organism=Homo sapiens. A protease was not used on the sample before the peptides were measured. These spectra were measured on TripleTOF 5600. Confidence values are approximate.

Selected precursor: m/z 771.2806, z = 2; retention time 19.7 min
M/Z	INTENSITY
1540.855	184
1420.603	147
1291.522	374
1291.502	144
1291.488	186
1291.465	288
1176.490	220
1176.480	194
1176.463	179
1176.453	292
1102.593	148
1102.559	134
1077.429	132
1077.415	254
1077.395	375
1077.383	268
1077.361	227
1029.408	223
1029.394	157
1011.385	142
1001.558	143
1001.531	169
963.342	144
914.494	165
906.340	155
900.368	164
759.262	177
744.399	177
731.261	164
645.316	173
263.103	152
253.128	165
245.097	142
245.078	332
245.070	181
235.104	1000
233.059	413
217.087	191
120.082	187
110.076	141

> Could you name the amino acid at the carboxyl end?
Cysteine, symbol C.

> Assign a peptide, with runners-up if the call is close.
DFEDDHFGNVDEC
Probability: 0.99

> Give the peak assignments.
  120.08 imm(F)
  233.06 y2-18
  263.10 b2
  731.26 a6
  759.26 b6
  906.34 b7
  963.34 b8
  1077.40 b9
  1176.46 b10
  1291.49 b11

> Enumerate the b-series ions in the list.
b2, b6, b7, b8, b9, b10 and b11.

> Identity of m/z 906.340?
Peak m/z 906.340 -> b7: the first 7 residues (DFEDDHF), charge 1+.

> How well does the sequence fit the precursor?
The calculated m/z is 771.2779, so the error is +3.5 ppm.

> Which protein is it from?
Lysosome-associated membrane glycoprotein 3 (LAMP3, Q9UQV4), residues 364 to 376.